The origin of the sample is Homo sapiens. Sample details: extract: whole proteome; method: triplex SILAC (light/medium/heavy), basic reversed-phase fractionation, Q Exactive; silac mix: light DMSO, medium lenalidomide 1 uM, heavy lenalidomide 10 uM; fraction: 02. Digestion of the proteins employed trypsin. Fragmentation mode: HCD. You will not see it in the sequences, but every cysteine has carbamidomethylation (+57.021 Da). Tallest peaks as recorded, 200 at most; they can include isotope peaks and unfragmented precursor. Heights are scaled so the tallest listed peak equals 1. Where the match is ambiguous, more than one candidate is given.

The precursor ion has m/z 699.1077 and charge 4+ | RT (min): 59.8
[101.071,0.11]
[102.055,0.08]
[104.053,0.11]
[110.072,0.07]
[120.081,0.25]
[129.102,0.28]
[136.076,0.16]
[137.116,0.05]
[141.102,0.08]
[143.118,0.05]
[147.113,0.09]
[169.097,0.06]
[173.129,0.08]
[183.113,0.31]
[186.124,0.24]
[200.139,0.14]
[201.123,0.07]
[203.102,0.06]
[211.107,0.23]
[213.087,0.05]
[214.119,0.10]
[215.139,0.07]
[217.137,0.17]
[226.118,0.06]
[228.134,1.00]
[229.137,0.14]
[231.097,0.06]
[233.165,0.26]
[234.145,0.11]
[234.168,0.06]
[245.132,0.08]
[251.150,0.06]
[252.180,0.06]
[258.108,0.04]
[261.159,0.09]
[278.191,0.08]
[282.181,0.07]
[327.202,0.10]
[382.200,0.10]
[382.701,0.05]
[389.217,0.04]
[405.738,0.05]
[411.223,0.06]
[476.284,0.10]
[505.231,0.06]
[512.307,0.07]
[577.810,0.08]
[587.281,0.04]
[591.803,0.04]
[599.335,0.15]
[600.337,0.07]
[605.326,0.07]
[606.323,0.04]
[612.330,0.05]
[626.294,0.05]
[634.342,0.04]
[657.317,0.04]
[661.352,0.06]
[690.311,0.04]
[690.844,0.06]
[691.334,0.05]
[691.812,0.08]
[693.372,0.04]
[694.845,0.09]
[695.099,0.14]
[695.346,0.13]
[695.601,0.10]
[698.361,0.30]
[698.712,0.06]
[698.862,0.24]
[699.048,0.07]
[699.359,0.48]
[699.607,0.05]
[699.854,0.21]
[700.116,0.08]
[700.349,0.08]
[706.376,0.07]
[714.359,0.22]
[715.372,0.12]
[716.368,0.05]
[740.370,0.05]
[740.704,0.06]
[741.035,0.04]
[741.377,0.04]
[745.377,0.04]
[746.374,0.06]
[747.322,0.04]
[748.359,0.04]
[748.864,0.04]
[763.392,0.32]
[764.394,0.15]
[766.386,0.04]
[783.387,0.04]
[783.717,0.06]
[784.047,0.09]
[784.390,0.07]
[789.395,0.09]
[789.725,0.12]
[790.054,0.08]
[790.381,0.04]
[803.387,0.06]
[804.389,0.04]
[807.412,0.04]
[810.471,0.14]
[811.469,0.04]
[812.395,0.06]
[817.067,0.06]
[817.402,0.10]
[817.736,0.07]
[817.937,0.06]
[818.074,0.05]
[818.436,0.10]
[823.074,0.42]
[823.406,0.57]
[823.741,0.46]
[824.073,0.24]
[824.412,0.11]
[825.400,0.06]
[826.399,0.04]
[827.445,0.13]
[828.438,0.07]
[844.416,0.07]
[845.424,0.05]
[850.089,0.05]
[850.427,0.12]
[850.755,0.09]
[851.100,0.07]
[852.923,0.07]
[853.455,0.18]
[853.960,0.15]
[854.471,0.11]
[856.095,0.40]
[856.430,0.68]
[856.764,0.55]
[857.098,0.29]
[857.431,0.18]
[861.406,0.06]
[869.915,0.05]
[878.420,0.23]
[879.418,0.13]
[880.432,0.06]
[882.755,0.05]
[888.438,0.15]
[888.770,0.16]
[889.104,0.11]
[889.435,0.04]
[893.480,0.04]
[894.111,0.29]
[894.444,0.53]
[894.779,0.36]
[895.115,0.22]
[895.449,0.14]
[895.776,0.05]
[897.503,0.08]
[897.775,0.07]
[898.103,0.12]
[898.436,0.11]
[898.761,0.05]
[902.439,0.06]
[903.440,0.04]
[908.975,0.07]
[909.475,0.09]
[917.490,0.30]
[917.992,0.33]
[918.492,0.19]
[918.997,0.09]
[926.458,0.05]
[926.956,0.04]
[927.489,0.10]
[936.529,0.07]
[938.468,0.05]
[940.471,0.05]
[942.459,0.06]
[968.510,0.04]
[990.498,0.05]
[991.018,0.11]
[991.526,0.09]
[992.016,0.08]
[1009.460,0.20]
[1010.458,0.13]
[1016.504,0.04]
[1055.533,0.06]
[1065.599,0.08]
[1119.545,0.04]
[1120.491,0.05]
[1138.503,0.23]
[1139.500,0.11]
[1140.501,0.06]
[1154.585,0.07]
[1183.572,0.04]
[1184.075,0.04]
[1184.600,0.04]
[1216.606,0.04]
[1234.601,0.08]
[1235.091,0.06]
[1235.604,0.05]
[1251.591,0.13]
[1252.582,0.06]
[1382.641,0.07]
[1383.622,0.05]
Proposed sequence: LNVTEQEKIDKLMIEMDGTENKSK (very strong, 99%)
Molecular formula: C117H201N31O43S2
Calculated mass: 2792.3936 Da
Bond coverage: 21 of 23
Protein's organism: Homo sapiens
Precursor neutral mass: 2792.402 Da
Assigned peaks: 101.071 -> imm. Q, 102.055 -> imm. E, 104.053 -> imm. M, 129.102 -> y1-H2O, 147.113 -> y1, 173.129 -> internal-VT-CO, 183.113 -> internal-VT-H2O, 186.124 -> internal-NV-CO, 200.139 -> a2, 201.123 -> internal-VT, 203.102 -> internal-TE-CO, 211.107 -> b2-NH3, 213.087 -> internal-TE-H2O, 214.119 -> internal-NV, 217.137 -> internal-LM-CO, 228.134 -> b2, 229.137 -> b2 isotope, 231.097 -> internal-TE, 234.145 -> y2, 245.132 -> internal-LM, 258.108 -> internal-EQ, 327.202 -> b3, 382.200 -> y7(2+), 382.701 -> y7(2+) isotope, 411.223 -> b4-NH3, 476.284 -> y4, 505.231 -> y9(2+), 605.326 -> y5, 606.323 -> y5 isotope, 626.294 -> y11(2+), 691.812 -> y12(2+), 694.845 -> p-NH3(4+), 695.099 -> p-NH3(4+) isotope, 695.346 -> p-NH3(4+) 2nd isotope, 695.601 -> p-NH3(4+) 3rd isotope, 706.376 -> y6, 745.377 -> y7-H2O, 746.374 -> y19(3+), 748.359 -> y13(2+), 748.864 -> y13(2+) isotope, 763.392 -> y7, 764.394 -> y7 isotope, 789.395 -> y20(3+), 789.725 -> y20(3+) isotope, 790.054 -> y20(3+) 2nd isotope, 812.395 -> y14(2+), 823.074 -> y21(3+), 823.406 -> y21(3+) isotope, 823.741 -> y21(3+) 2nd isotope, 824.073 -> y21(3+) 3rd isotope, 856.095 -> y22(3+), 856.430 -> y22(3+) isotope, 856.764 -> y22(3+) 2nd isotope, 857.098 -> y22(3+) 3rd isotope, 861.406 -> y8-NH3, 869.915 -> y15(2+), 878.420 -> y8, 879.418 -> y8 isotope, 894.111 -> y23(3+), 894.444 -> y23(3+) isotope, 894.779 -> y23(3+) 2nd isotope, 895.115 -> y23(3+) 3rd isotope, 926.458 -> y16(2+), 926.956 -> y16(2+) isotope, 990.498 -> y17(2+), 1009.460 -> y9, 1010.458 -> y9 isotope, 1120.491 -> y10-H2O, 1138.503 -> y10, 1139.500 -> y10 isotope, 1140.501 -> y10 2nd isotope, 1183.572 -> y20(2+), 1184.075 -> y20(2+) isotope, 1251.591 -> y11, 1382.641 -> y12